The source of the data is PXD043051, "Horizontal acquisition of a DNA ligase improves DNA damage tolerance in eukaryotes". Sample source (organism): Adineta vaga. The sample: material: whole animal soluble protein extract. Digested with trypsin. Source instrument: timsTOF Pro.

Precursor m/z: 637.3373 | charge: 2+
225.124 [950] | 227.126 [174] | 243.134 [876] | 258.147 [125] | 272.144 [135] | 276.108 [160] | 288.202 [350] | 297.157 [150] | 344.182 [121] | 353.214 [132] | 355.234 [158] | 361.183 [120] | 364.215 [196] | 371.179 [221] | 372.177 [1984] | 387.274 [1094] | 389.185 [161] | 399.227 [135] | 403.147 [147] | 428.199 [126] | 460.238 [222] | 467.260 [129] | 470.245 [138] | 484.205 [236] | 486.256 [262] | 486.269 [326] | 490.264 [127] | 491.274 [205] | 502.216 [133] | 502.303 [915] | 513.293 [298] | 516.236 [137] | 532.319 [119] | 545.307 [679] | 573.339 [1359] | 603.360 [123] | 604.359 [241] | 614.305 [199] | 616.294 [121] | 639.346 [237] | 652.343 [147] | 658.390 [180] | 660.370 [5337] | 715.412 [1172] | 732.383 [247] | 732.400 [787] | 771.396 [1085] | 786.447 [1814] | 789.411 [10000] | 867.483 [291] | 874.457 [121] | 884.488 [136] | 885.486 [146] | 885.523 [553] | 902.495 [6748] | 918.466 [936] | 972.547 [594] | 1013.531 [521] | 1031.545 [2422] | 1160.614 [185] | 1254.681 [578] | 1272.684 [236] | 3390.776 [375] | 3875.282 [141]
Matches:
- [Acetyl]-SLEIESADVIR: near certain
Chemical formula: C54H92N14O21; Monoisotopic mass: 1272.6561 Da; Precursor error: +3.1 ppm; Intensity explained: 71%
Assignments: [(789.411, "y7"), (902.495, "y8"), (660.370, "y6"), (1031.545, "y9"), (372.177, "b3"), (573.339, "y5"), (387.274, "y3"), (771.396, "y7-H2O"), (225.124, "b2-H2O"), (502.303, "y4"), (243.134, "b2"), (1013.531, "y9-H2O"), (288.202, "y2"), (614.305, "b5"), (403.147, "int ESAD"), (885.486, "y8-H2O iso1"), (884.488, "y8-H2O"), (399.227, "int ADVI"), (344.182, "a3")]